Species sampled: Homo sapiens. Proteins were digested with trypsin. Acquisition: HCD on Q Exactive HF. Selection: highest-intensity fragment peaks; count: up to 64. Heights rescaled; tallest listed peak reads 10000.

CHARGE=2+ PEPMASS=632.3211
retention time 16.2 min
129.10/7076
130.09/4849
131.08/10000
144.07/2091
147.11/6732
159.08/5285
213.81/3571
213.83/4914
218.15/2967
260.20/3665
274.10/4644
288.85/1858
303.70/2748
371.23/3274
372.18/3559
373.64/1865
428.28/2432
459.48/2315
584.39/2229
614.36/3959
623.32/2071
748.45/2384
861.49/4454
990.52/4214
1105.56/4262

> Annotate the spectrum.
y1 147.11 | y2 218.15 | y4 428.28 | y5 584.39 | y7 861.49 | y9 1105.56 | b2 159.08 | b3 274.10 | y1-H2O 129.10 | y1-NH3 130.09 | a2 131.08

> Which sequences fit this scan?
SADENYRPLAK
P(correct): 0.99
Not ruled out: none

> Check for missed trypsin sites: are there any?
It has none.